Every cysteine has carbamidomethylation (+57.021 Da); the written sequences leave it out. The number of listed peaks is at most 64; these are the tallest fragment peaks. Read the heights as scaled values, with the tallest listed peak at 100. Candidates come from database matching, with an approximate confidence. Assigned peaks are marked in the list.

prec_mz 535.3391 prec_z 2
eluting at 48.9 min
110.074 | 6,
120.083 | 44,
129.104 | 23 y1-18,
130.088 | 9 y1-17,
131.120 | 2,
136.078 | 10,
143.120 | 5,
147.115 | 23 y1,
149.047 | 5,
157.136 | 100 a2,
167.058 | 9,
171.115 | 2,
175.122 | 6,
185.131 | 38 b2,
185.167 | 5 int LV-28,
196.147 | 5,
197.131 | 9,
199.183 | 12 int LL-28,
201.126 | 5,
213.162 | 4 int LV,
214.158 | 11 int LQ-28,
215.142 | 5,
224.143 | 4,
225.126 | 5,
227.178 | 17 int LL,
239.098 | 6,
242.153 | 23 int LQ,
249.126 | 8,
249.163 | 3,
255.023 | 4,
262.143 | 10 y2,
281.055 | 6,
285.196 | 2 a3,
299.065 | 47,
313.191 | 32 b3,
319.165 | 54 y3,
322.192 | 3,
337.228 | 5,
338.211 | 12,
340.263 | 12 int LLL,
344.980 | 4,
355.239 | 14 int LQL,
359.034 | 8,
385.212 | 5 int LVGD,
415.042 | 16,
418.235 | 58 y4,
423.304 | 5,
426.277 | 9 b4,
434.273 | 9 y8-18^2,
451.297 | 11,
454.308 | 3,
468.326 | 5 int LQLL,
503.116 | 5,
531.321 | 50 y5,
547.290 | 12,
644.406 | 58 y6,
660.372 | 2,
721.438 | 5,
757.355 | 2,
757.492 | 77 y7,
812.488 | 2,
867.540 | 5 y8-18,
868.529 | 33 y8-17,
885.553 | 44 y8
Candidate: ALQLLLVGDK, secure, 99%
Elemental formula: C49H88N12O14; Mass error: +8.7 ppm; Bonds covered: 8 of 9; Protein match: Phospholipid transfer protein (PLTP, P55058); Position in protein: 285-294; Organism: Homo sapiens; Stretches of unproven order: A1-L2

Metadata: Sample: Homo sapiens. Which fragmentation method? HCD.